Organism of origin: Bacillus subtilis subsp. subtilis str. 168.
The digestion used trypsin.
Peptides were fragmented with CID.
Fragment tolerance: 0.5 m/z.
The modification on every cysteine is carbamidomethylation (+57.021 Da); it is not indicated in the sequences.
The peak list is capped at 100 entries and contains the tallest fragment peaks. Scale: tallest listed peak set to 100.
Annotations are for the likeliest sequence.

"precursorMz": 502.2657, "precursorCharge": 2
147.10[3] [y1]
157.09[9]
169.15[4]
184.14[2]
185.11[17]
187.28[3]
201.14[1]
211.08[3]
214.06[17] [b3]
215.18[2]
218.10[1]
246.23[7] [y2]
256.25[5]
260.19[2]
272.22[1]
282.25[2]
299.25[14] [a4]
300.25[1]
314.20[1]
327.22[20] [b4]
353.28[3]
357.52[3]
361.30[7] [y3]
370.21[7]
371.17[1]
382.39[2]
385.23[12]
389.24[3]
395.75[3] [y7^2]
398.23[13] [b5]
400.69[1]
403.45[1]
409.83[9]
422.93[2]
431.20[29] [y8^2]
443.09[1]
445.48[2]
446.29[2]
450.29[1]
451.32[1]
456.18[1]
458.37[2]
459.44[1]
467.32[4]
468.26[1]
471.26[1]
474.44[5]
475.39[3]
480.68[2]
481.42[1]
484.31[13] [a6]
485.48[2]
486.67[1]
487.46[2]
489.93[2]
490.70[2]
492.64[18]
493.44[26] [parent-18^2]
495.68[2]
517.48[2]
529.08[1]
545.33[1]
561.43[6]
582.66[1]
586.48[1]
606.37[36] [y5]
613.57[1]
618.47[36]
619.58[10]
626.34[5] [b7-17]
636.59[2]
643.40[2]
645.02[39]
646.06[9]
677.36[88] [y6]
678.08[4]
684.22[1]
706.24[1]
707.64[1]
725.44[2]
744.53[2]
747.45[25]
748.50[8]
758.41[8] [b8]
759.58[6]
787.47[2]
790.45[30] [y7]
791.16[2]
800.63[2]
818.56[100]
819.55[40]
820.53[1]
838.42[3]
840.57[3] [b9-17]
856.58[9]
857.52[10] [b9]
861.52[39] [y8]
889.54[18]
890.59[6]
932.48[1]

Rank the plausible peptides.
AAALANMDVK
Match probability: 0.99
Also possible: none